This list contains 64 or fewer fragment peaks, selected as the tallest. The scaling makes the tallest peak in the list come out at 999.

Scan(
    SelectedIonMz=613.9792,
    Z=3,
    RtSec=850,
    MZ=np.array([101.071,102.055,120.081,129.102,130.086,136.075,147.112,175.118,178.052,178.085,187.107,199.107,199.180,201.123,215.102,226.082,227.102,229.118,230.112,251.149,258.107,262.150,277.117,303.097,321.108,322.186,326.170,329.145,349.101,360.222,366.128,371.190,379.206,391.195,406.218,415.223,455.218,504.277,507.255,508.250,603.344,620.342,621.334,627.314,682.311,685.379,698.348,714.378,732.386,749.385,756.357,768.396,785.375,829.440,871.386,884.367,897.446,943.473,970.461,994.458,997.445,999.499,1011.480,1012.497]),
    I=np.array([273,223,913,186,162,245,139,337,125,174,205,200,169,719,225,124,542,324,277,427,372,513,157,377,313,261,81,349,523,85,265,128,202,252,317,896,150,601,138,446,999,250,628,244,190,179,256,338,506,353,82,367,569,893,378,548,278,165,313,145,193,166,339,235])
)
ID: LHQELFENPEVLESR
Estimated confidence: confident
Mods: none; Molecular formula: C81H126N22O27; Explained intensity: 61%; Backbone bonds with an ion: 13 of 14; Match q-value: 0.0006; Protein match: Probable plasma membrane ATPase (patB, P54679); Organism: Dictyostelium discoideum
Fragment matches: 101.071 = imm. Q; 102.055 = imm. E; 120.081 = imm. F; 175.118 = y1; 199.107 = int(PE-CO); 201.123 = int(EV-CO); 227.102 = int(PE); 229.118 = int(EV); 230.112 = int(QE-CO); 251.149 = b2; 258.107 = int(QE); 262.150 = y2; 277.117 = int(FE); 326.170 = int(PEV); 371.190 = int(QEL); 379.206 = b3; 391.195 = y3; 406.218 = y7-H2O^2+; 415.223 = y7^2+; 504.277 = y4; 508.250 = b4; 603.344 = y5; 621.334 = b5; 714.378 = y6-H2O; 732.386 = y6; 768.396 = b6; 829.440 = y7; 897.446 = b7; 943.473 = y8; 994.458 = b8-NH3; 1011.480 = b8

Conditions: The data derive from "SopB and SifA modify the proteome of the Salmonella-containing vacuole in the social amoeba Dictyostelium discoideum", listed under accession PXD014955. Organisms in this study: Dictyostelium discoideum and Salmonella enterica subsp. enterica serovar Typhimurium str. 14028S. The enzyme used for digestion was trypsin. Instrument: Q Exactive; fragmentation: HCD.